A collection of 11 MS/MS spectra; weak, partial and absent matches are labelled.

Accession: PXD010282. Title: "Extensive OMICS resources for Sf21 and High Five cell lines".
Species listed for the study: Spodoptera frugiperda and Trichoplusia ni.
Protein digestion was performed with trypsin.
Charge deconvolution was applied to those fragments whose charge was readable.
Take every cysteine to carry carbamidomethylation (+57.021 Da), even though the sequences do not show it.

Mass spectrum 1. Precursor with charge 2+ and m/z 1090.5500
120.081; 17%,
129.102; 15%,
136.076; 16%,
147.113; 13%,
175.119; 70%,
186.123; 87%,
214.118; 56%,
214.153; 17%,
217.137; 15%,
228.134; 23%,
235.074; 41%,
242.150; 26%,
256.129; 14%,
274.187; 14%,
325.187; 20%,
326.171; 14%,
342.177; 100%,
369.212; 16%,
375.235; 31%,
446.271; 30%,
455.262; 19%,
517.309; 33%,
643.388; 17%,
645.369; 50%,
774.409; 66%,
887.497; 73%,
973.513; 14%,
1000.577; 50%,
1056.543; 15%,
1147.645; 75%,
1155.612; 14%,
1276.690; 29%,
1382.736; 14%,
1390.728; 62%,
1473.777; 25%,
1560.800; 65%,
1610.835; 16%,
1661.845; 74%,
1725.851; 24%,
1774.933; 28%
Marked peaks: [(175.119, "y1+ +R"), (274.187, "y2+ +V"), (375.235, "y3+ +T"), (446.271, "y4+ +A"), (517.309, "y5+ +A"), (645.369, "y6+ +Q"), (774.409, "y7+ +E"), (887.497, "y8+ +L"), (1000.577, "y9+ +L"), (1147.645, "y10+ +F"), (1276.690, "y11+ +E"), (1390.728, "y12+ +N"), (1725.851, "y15+ +TSM[Oxidation]"), (214.118, "b2+ +NV"), (342.177, "b3+ +Q"), (455.262, "b4+ +L"), (1473.777, "y13-CH4SO+"), (1560.800, "y14-CH4SO+"), (1661.845, "y15-CH4SO+"), (1774.933, "y16-CH4SO+"), (186.123, "a2+"), (214.153, "int(QL-CO)"), (228.134, "int(VQ)"), (235.074, "int(SM[Oxidation])"), (242.150, "int(QL)"), (120.081, "imm. F")]
Sequence: NVQLTSM[Oxidation]NEFLLEQAATVR, probability 99%
Molecular formula: C93H154N26O32S
Bonds covered: 15 of 18
Residues whose order the peaks leave open: N1-V2, T5-M7

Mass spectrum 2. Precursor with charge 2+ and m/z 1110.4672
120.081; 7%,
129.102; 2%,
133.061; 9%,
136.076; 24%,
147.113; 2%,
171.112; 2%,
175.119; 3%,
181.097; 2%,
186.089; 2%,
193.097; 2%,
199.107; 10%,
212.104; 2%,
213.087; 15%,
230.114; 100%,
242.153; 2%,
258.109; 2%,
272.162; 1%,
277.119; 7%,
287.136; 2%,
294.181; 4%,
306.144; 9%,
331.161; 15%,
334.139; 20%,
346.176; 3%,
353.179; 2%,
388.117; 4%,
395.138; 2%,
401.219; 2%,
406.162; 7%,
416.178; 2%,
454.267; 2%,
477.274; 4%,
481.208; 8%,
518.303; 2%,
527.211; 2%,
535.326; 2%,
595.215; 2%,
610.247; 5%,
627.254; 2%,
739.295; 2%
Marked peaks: no ion series assigned
Sequence: no peptide assigned

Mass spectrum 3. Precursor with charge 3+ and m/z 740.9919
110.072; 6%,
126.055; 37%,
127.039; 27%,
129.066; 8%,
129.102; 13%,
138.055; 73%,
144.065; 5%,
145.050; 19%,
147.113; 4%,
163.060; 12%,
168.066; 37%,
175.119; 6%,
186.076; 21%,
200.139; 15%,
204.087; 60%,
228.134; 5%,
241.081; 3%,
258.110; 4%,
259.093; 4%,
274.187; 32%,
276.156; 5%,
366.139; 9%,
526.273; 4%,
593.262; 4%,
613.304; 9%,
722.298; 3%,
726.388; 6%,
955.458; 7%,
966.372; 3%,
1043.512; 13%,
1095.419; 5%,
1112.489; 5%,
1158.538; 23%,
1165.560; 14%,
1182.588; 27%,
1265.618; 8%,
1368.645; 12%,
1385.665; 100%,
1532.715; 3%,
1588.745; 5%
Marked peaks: no ion series assigned
Sequence: no reliable match

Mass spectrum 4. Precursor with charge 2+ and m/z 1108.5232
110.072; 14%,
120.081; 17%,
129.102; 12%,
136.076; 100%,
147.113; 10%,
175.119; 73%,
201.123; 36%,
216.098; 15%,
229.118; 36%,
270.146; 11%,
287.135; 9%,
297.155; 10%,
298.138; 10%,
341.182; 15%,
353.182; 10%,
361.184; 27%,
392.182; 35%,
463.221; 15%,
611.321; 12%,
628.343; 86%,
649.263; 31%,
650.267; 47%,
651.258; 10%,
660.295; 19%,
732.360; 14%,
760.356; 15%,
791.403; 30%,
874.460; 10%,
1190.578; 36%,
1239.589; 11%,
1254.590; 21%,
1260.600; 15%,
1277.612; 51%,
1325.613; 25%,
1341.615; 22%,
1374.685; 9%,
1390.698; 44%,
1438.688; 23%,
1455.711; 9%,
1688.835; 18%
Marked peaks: no ion series assigned
Sequence: no peptide assigned

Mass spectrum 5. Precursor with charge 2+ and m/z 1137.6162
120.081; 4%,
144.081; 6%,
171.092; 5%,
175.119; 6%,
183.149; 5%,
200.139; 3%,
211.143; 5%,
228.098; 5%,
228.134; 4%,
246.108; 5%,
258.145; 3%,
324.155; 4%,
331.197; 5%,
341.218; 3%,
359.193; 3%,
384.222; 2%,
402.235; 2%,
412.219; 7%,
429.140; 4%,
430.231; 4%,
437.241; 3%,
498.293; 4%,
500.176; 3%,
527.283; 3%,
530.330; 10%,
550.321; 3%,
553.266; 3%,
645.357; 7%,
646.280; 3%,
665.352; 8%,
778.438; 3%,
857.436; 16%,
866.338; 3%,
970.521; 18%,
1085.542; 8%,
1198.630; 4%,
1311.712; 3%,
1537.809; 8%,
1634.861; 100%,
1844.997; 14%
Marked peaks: [(430.231, "y4+"), (228.134, "b2+ +NI"), (1634.861, "b13+"), (1844.997, "b15+ +PI"), (412.219, "y4-H2O+"), (200.139, "a2+"), (183.149, "int(PI-CO)"), (211.143, "int(PI)"), (437.241, "int(EPIP)"), (120.081, "imm. F")]
Sequence: NIWVRRGFFMVVEPIPEGK, probability 30%

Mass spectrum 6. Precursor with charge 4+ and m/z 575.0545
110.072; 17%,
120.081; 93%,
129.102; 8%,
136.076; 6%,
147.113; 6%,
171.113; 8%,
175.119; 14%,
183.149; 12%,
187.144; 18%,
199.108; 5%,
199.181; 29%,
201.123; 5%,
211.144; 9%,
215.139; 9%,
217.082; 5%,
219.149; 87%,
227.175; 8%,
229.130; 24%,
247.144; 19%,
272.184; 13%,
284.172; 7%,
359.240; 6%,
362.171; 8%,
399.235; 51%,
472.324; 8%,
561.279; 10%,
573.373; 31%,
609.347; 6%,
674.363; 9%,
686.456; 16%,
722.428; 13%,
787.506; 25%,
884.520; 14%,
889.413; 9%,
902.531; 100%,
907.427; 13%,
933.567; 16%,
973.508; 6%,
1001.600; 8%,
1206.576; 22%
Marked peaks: no ion series assigned
Sequence: not identified

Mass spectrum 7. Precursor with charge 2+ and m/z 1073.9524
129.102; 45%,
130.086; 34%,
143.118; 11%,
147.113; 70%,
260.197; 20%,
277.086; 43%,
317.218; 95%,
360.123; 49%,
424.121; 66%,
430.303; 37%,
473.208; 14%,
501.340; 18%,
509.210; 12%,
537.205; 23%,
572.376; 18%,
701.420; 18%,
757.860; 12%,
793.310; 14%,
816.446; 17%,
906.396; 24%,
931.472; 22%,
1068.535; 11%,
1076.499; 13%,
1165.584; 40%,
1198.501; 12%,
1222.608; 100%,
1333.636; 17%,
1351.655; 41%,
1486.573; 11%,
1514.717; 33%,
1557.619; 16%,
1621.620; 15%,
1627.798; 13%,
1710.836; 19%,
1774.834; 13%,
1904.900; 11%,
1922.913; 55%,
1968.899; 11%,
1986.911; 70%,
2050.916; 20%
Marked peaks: no ion series assigned
Sequence: unidentified

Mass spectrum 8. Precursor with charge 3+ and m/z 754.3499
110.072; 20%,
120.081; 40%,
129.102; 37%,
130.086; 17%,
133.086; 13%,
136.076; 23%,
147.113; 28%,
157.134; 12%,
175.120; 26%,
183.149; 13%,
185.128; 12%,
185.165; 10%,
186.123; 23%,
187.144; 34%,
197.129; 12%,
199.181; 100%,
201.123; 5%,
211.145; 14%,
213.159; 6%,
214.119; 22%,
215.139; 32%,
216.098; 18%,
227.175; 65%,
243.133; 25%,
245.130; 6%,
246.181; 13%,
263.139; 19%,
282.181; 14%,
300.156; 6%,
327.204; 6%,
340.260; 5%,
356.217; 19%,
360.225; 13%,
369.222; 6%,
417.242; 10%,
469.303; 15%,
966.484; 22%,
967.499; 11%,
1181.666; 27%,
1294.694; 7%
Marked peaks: no ion series assigned
Sequence: none found

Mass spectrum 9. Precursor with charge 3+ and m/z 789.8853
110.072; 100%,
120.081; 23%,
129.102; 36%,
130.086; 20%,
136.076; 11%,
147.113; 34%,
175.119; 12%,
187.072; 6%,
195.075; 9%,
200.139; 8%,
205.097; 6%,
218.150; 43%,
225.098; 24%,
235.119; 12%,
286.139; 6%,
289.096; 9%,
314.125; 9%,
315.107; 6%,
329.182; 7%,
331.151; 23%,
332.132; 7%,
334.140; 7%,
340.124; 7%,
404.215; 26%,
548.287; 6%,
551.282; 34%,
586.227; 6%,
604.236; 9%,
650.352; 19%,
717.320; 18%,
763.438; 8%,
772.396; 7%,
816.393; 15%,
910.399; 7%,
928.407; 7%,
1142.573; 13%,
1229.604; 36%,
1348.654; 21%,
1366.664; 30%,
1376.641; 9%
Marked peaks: no ion series assigned
Sequence: none found

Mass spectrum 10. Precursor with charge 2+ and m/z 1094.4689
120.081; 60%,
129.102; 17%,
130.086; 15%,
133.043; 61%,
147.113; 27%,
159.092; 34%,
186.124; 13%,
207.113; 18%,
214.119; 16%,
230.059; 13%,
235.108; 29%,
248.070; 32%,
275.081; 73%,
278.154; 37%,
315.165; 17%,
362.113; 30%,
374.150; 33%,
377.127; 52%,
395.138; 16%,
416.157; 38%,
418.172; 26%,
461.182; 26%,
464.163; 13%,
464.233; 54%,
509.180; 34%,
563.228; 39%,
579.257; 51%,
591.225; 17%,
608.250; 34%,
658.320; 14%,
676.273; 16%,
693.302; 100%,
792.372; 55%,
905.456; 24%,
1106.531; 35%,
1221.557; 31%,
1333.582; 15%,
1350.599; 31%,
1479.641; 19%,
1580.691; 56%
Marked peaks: [(1479.641, "y12+"), (1580.691, "y13+ +T"), (608.250, "b5+"), (133.043, "imm. C(cam)"), (159.092, "imm. W")]
Sequence: DESLYTDTSCKYYGWGSR, probability 35%

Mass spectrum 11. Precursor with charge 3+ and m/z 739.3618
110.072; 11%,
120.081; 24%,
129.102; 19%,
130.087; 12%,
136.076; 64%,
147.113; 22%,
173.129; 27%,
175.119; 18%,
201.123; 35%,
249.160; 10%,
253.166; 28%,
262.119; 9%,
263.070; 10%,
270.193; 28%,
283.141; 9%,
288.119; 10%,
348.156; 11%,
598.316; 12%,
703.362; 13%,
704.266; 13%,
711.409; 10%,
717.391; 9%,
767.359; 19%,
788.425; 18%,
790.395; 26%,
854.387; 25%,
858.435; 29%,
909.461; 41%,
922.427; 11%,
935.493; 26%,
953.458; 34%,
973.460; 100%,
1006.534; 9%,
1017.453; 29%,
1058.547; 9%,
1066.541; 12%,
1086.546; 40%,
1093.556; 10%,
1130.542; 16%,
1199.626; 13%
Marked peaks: [(147.113, "y1+ +K"), (767.359, "y7+"), (854.387, "y8+ +S"), (1017.453, "y9+ +Y"), (1130.542, "y10+ +I"), (270.193, "b2+ +IR"), (598.316, "b5+ +PAC"), (858.435, "b7+ +IM[Oxidation]"), (973.460, "b8+ +D"), (1086.546, "b9+ +I"), (1199.626, "b10+ +I"), (129.102, "y1-H2O+"), (130.087, "y1-NH3+"), (703.362, "y7-CH4SO+"), (790.395, "y8-CH4SO+"), (953.458, "y9-CH4SO+"), (1066.541, "y10-CH4SO+"), (253.166, "b2-NH3+"), (175.119, "b3-H2O++"), (909.461, "b8-CH4SO+"), (1058.547, "a9+"), (263.070, "int(M[Oxidation]D)"), (288.119, "int(GET)"), (136.076, "imm. Y")]
Sequence: IRPACIM[Oxidation]DIIYSGETM[Oxidation]SVK, probability 95%
Molecular formula: C94H158N24O31S3
Bonds covered: 9 of 18
Residues whose order the peaks leave open: I1-R2, P3-C5, I6-M7, G13-V18